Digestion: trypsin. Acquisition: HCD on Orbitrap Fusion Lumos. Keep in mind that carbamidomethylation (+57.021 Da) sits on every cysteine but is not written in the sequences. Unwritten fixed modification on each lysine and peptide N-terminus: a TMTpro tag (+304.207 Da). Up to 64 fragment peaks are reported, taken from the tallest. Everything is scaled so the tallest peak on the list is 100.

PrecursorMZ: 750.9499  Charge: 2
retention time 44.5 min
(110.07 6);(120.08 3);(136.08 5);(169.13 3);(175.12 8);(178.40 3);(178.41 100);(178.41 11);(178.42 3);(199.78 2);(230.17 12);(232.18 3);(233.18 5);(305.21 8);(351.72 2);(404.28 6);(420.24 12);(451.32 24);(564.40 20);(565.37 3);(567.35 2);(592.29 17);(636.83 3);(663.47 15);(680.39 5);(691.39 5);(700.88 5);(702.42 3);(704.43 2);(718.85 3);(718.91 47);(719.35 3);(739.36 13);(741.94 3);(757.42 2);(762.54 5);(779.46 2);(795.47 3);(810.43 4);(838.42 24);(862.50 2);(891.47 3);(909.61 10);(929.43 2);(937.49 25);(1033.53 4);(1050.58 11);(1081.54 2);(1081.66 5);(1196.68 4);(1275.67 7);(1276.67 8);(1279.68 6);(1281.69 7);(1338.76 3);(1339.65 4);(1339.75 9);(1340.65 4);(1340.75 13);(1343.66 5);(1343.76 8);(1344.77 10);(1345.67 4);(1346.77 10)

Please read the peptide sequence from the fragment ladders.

The precursor appears at m/z 750.9499 with charge 2+; its neutral mass is 1499.885 Da.

Stepping through the y ions from the C-terminus, beginning from water plus a proton (19.018):
y1 451.32: +432.30 = K(+304.21)
y2 564.40: +113.08 = L/I
y3 663.47: +99.07 = V
y4 762.54: +99.07 = V
y5 909.61: +147.07 = F
y7 1081.66: +172.05 = maybe D + G; order not shown
Going from the last y ion to the whole peptide (MH+): 419.23 = D with the terminal +304.21

b series, N-terminal end first, starting from the mass of a proton (1.007):
b1 420.24: +419.23 = D with the terminal +304.21
b3 592.29: +172.05 = maybe D + G; order not shown
b4 739.36: +147.07 = F
b5 838.42: +99.06 = V
b6 937.49: +99.07 = V
b7 1050.58: +113.09 = L/I
How far from the last b ion to MH+ minus water? 432.30 = K(+304.21)

Result: D<gap 172.05>FVVLK, incomplete where a mass is shown. L stands for leucine or isoleucine, which have the same mass.

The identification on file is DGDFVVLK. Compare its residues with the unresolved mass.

The gap of 172.05 is GD, calculated 172.048.
The peptide's calculated mass is 1499.884 Da.

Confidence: 99%
Peak annotations:
| m/z | ion |
|---|---|
| 937.49 | b6 |
| 451.32 | y1 |
| 838.42 | b5 |
| 564.40 | y2 |
| 592.29 | b3 |
| 663.47 | y3 |
| 739.36 | b4 |
| 420.24 | b1 |
| 1050.58 | b7 |
| 909.61 | y5 |
| 305.21 | intact tag |
| 762.54 | y4 |
| 1081.66 | y7 |
| 810.43 | a5 |
| 741.94 | prec-H2O 2+ |
| 120.08 | immonium F |